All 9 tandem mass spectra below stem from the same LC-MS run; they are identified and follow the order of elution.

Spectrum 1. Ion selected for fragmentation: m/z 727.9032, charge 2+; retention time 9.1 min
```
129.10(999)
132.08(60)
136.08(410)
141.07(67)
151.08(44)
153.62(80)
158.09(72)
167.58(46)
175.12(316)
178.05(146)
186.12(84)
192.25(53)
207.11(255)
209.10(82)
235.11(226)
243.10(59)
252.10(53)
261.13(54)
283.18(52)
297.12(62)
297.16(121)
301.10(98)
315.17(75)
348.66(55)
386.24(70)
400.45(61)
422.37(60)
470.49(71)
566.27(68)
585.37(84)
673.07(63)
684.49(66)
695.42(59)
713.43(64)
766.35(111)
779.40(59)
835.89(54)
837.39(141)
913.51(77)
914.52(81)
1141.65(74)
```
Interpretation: KGEVQAEQPTLVR
Reliability: near certain, 99%
Close rivals: none close
PTMs: none
Chemical formula: C62H107N19O21
Theoretical neutral mass: 1453.7889 Da
Backbone bonds with an ion: 6 of 12
Ions assigned: 175.12 y1 | 585.37 y5 | 713.43 y6 | 913.51 y8 | 186.12 b2 | 315.17 b3 | 158.09 y1-NH3 | 695.42 y6-H2O | 297.16 b3-H2O

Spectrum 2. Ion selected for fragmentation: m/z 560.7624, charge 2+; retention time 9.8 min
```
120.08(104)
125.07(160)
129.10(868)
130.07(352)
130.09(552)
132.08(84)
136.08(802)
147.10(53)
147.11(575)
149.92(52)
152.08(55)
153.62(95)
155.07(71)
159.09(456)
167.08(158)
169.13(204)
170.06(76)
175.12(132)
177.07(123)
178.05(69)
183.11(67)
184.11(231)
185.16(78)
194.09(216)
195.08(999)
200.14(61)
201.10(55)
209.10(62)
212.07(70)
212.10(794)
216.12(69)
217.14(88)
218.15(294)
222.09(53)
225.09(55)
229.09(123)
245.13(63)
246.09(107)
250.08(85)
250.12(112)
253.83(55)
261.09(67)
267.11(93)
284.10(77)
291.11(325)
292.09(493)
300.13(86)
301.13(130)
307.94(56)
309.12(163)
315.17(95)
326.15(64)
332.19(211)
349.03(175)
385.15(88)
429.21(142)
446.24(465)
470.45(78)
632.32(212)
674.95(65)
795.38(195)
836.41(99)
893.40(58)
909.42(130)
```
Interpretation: NPNYWNNAK
Reliability: near certain, 99%
Close rivals: none close
PTMs: none
Chemical formula: C50H69N15O15
Theoretical neutral mass: 1119.5098 Da
Backbone bonds with an ion: 7 of 8
Ions assigned: 147.11 y1 | 218.15 y2 | 332.19 y3 | 446.24 y4 | 632.32 y5 | 795.38 y6 | 909.42 y7 | 212.10 b2 | 326.15 b3 | 129.10 y1-H2O | 130.09 y1-NH3 | 200.14 y2-H2O | 315.17 y3-NH3 | 429.21 y4-NH3 | 194.09 b2-H2O | 195.08 b2-NH3 | 309.12 b3-NH3 | 184.11 a2 | 201.10 internal NN-CO | 229.09 internal NN | 300.13 internal NNA | 301.13 internal WN | 136.08 Imm-Y | 159.09 Imm-W

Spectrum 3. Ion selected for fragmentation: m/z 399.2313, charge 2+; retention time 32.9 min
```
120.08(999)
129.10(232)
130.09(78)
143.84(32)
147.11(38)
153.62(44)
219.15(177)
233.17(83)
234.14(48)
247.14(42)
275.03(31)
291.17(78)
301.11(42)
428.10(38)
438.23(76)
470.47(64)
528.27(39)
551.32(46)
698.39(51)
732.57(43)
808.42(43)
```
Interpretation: VFIFGSK
Reliability: near certain, 99%
Close rivals: none close
PTMs: none
Chemical formula: C40H60N8O9
Theoretical neutral mass: 796.4483 Da
Backbone bonds with an ion: 6 of 6
Ions assigned: 147.11 y1 | 234.14 y2 | 291.17 y3 | 438.23 y4 | 551.32 y5 | 698.39 y6 | 247.14 b2 | 129.10 y1-H2O | 130.09 y1-NH3 | 219.15 a2 | 120.08 Imm-F

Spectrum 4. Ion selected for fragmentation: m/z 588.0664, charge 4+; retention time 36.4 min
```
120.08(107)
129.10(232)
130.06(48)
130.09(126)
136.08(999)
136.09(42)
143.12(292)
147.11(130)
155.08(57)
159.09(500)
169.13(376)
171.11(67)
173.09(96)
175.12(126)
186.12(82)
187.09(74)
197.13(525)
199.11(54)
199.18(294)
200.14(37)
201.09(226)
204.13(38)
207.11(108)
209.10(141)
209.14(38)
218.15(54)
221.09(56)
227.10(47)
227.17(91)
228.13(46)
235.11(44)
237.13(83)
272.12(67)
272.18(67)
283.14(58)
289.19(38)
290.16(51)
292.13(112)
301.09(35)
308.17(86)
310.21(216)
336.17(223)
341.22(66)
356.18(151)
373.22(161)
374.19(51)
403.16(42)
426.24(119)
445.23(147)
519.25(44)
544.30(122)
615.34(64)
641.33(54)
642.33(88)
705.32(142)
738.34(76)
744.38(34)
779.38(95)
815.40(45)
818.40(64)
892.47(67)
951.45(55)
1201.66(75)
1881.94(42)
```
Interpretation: HVHAVAEAYGIPVILHTDHAAK
Reliability: near certain, 99%
Close rivals: none close
PTMs: none
Chemical formula: C107H165N31O29
Theoretical neutral mass: 2348.2389 Da
Backbone bonds with an ion: 14 of 21
Ions assigned: 147.11 y1 | 218.15 y2 | 289.19 y3 | 426.24 y4 | 642.33 y6 | 779.38 y7 | 892.47 y8 | 1201.66 y11 | 237.13 b2 | 374.19 b3 | 445.23 b4 | 544.30 b5 | 615.34 b6 | 308.17 b6(2+) | 744.38 b7 | 129.10 y1-H2O | 130.09 y1-NH3 | 200.14 y2-H2O | 356.18 b3-H2O | 209.14 a2 | 272.12 internal AEA | 292.13 internal AYG | 310.21 internal IPV | 136.08 Imm-Y

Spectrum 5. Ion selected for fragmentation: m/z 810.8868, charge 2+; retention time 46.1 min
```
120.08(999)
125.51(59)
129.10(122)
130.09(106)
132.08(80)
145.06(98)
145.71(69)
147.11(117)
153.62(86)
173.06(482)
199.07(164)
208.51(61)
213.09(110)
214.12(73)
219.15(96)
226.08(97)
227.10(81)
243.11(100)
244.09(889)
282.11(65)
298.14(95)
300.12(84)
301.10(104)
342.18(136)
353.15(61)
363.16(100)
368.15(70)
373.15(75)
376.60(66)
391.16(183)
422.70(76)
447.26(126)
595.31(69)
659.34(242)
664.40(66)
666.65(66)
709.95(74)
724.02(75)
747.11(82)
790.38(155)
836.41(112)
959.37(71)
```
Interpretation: DGAFVNQVMPDSAAAK
Reliability: very likely, 90%
Close rivals: none close
PTMs: none
Chemical formula: C69H109N19O24S
Theoretical neutral mass: 1619.7614 Da
Backbone bonds with an ion: 7 of 15
Ions assigned: 147.11 y1 | 447.26 y5 | 659.34 y7 | 790.38 y8 | 173.06 b2 | 244.09 b3 | 391.16 b4 | 129.10 y1-H2O | 130.09 y1-NH3 | 226.08 b3-H2O | 373.15 b4-H2O | 145.06 a2 | 363.16 a4 | 213.09 internal PD | 214.12 internal VN | 243.11 internal NQ | 282.11 internal PDS-H2O | 300.12 internal PDS | 342.18 internal VNQ | 120.08 Imm-F

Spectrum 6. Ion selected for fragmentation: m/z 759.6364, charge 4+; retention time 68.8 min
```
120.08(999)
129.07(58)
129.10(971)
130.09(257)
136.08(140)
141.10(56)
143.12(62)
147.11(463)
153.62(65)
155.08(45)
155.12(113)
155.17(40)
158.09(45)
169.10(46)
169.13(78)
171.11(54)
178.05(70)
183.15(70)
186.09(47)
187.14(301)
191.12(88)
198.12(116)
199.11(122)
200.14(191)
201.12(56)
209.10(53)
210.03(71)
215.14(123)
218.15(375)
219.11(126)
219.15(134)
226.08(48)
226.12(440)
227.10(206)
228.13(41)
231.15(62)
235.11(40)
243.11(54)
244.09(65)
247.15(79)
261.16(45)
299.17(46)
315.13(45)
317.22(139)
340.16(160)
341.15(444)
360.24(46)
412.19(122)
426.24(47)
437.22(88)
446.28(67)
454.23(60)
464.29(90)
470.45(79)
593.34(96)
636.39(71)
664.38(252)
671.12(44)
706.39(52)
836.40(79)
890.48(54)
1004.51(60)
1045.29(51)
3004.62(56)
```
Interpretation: KVFAFAPENLPQNAETSVDRDGNAFVAK
Reliability: very likely, 90%
Close rivals: none close
PTMs: none
Chemical formula: C135H207N37O43
Theoretical neutral mass: 3034.5148 Da
Backbone bonds with an ion: 10 of 27
Ions assigned: 147.11 y1 | 218.15 y2 | 317.22 y3 | 464.29 y4 | 706.39 y7 | 446.28 b4 | 593.34 b5 | 664.38 b6 | 890.48 b8 | 1004.51 b9 | 129.10 y1-H2O | 130.09 y1-NH3 | 200.14 y2-H2O | 201.12 y2-NH3 | 636.39 a6 | 243.11 internal GNA | 315.13 internal NAE | 340.16 internal PQN | 341.15 internal PEN | 412.19 internal APEN | 437.22 internal FAFA | 454.23 internal PENL | 120.08 Imm-F | 219.15 y2 13C

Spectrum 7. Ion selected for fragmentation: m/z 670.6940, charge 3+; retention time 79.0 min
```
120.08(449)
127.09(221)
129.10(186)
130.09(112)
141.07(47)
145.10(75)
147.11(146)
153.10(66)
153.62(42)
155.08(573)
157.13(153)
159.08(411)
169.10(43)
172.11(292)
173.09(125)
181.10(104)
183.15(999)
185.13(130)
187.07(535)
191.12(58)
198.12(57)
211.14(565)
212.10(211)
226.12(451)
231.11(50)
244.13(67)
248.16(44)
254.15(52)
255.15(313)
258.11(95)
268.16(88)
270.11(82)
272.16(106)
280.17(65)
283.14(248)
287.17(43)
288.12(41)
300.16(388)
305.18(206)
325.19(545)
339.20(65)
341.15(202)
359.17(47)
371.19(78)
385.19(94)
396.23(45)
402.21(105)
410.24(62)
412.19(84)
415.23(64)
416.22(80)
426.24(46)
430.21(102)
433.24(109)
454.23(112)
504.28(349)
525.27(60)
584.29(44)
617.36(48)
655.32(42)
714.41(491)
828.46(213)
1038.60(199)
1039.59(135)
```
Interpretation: DAIATAFGPGAPLNPIAQGTK
Reliability: very likely, 90%
Close rivals: DAIAAAFGPGTPLNPIAQGTK (long shot, 10%)
Another sequence also explains some of the peaks.
PTMs: none
Chemical formula: C90H144N24O28
Theoretical neutral mass: 2009.0582 Da
Backbone bonds with an ion: 12 of 20
Ions assigned (top candidate): 147.11 y1 | 248.16 y2 | 305.18 y3 | 433.24 y4 | 504.28 y5 | 617.36 y6 | 714.41 y7 | 828.46 y8 | 1038.60 y10 | 187.07 b2 | 300.16 b3 | 371.19 b4 | 129.10 y1-H2O | 130.09 y1-NH3 | 287.17 y3-H2O | 415.23 y4-H2O | 416.22 y4-NH3 | 244.13 y5-NH3(2+) | 454.23 b5-H2O | 525.27 b6-H2O | 159.08 a2 | 272.16 a3 | 212.10 internal GPG | 226.12 internal PGA | 283.14 internal GPGA | 325.19 internal PLN | 339.20 internal GAPL | 359.17 internal FGPG | 396.23 internal APLN | 410.24 internal PIAQ | 120.08 Imm-F

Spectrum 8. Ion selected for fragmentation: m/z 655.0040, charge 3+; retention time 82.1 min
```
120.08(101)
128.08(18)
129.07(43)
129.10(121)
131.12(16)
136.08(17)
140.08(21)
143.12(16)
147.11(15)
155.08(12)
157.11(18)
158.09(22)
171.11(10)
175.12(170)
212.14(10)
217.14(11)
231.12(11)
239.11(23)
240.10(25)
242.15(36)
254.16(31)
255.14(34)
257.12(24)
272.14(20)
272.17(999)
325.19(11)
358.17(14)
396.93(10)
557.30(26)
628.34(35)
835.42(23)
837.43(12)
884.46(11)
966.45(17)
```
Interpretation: KLSEFTEMLQQAGIDPR
Reliability: very likely, 90%
Close rivals: none close
PTMs: none
Chemical formula: C85H139N23O28S
Theoretical neutral mass: 1961.9881 Da
Backbone bonds with an ion: 7 of 16
Ions assigned: 175.12 y1 | 272.17 y2 | 557.30 y5 | 628.34 y6 | 884.46 y8 | 835.42 b7 | 966.45 b8 | 157.11 y1-H2O | 158.09 y1-NH3 | 254.16 y2-H2O | 255.14 y2-NH3 | 129.07 internal AG | 143.12 internal GI-CO | 171.11 internal GI | 242.15 internal LQ | 257.12 internal QQ | 120.08 Imm-F

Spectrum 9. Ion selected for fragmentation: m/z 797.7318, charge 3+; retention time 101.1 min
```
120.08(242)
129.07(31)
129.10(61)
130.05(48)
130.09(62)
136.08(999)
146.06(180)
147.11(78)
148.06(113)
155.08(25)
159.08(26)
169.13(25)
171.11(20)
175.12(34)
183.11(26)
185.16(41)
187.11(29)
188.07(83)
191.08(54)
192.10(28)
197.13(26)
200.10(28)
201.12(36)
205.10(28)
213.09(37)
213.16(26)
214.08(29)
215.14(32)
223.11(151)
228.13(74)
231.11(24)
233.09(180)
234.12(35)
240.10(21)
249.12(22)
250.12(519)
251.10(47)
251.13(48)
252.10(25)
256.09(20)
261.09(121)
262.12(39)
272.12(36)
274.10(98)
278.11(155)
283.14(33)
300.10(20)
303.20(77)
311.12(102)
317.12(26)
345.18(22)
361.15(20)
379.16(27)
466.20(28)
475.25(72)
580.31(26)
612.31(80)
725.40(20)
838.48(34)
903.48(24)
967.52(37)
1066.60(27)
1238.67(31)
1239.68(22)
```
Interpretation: NYTGDVLNFETAVELLHGDGVK
Reliability: near certain, 99%
Close rivals: none close
PTMs: none
Chemical formula: C106H163N27O36
Theoretical neutral mass: 2390.1754 Da
Backbone bonds with an ion: 11 of 21
Ions assigned: 147.11 y1 | 303.20 y3 | 475.25 y5 | 612.31 y6 | 725.40 y7 | 838.48 y8 | 967.52 y9 | 1066.60 y10 | 1238.67 y12 | 278.11 b2 | 379.16 b3 | 129.10 y1-H2O | 130.09 y1-NH3 | 261.09 b2-NH3 | 361.15 b3-H2O | 250.12 a2 | 159.08 internal TG | 171.11 internal AV | 185.16 internal VL-CO | 213.16 internal VL | 228.13 internal LN | 234.12 internal NF-CO | 256.09 internal TGD-H2O | 262.12 internal NF | 272.12 internal GDV | 274.10 internal TGD | 120.08 Imm-F | 136.08 Imm-Y

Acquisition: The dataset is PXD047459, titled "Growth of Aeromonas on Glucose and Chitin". Species in the dataset: Aeromonas bestiarum and Aeromonas rivuli. Recorded for this sample: strain: DSM 13956; material: culture supernatant (secretome); medium: M9 minimal medium with amorphous chitin 0.5 g/L. Enzyme: trypsin. MS/MS on Q Exactive HF, fragmentation by HCD.